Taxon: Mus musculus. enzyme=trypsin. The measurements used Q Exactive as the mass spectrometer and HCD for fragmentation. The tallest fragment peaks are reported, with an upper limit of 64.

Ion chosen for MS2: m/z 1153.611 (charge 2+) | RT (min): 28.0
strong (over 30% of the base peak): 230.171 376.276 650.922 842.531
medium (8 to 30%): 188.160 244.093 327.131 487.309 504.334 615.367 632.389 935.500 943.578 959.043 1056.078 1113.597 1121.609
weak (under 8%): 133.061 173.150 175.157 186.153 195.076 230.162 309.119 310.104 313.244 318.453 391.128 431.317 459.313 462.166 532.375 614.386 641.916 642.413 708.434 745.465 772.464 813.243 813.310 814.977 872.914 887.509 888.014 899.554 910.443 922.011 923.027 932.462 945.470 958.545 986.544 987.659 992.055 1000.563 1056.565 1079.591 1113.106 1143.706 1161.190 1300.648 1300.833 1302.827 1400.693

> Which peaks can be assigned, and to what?
376.276 y1 +K[TMT6plex], 504.334 y2 +Q, 632.389 y3 +Q, 842.531 y5 +PL, 943.578 y6 +T, 1300.833 y7 +K[TMT6plex], 708.434 y8^2 +D, 772.464 y9^2 +Q, 887.509 y11^2 +TE, 923.027 y12^2 +A, 958.545 y13^2 +A, 244.093 b2 +DQ, 391.128 b3 +M[Oxidation], 462.166 b4 +A, 487.309 y2-NH3, 614.386 y3-H2O, 615.367 y3-NH3, 327.131 b3-CH4SO, 1400.693 b11-CH4SO, 1121.609 p-CH4SO^2, 230.171 intact tag, 888.014 y11^2 M+1

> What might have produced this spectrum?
{"DQM[Oxidation]AATEQDK[TMT6plex]TPLQQK[TMT6plex]": "99%"}

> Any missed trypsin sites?
Number missed: 1, directly after K10.

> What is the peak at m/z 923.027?
m/z 923.027 is assigned as y12^2, that is, the last 12 residues (ATEQDKTPLQQK), charge 2+.

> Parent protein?
Sarcoplasmic/endoplasmic reticulum calcium ATPase 1 (Atp2a1, Q8R429), residues 237 to 252.